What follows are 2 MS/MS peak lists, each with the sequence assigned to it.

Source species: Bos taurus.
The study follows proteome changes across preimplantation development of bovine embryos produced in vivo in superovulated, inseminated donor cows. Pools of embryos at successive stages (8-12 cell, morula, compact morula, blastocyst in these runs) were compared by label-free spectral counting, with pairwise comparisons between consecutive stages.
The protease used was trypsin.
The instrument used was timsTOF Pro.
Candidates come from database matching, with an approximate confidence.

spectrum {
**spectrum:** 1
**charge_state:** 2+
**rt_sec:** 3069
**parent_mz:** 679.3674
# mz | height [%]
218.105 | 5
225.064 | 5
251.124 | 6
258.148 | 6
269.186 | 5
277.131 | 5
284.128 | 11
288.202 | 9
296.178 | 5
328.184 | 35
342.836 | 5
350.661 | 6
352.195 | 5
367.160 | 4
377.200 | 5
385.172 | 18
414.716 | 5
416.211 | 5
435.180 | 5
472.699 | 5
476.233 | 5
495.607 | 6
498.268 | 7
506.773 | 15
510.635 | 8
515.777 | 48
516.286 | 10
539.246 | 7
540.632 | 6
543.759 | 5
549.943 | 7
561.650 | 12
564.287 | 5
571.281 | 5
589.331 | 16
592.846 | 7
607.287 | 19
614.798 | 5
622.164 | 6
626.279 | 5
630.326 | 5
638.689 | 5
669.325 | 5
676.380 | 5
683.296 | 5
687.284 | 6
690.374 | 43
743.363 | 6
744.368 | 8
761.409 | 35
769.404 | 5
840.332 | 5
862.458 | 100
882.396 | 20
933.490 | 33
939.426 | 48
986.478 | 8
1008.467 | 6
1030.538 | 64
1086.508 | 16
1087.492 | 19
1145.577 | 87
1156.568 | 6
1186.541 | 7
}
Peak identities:
y2 +LR	288.202
y5 +SVD	589.331
y6 +T	690.374
y7 +A	761.409
y8 +T	862.458
y9 +A	933.490
y10 +P	1030.538
y10(2+)	515.777
y11 +D	1145.577
b3 +VID	328.184
b8	769.404
y10-H2O(2+)	506.773
y11-H2O(2+)	564.287
DPAT internal	385.172
Candidates:
- VIDPATATSVDLR (very high, 99%)
Mods: none
Molecular formula: C58H100N16O21
Explained intensity: 57%
Bonds covered: 8 of 12
From protein: T-complex protein 1 subunit delta (CCT4, Q2T9X2)
Residues: 197-209

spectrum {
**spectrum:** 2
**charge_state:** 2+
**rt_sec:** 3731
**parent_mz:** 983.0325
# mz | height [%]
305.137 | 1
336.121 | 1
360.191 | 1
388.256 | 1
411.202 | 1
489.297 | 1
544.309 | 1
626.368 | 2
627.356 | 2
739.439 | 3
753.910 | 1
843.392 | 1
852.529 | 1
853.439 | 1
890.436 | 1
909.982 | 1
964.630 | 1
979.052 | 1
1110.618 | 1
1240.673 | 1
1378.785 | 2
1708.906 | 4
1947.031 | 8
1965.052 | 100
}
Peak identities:
y3 +QLK	388.256
y4 +T	489.297
y5 +H	626.368
y6 +L	739.439
y7 +L	852.529
y9 +EE	1110.618
b14(2+)	853.439
b15(2+) +L	909.982
prec	1965.052
Candidates:
- EKIDQLQEELLHTQLK (high, 90%)
Mods: none
Molecular formula: C86H145N23O29
Explained intensity: 79%
Bonds covered: 8 of 15
From protein: Dynamin-like GTPase OPA1, mitochondrial (OPA1, A0A3Q1LJL3)
Residues: 284-299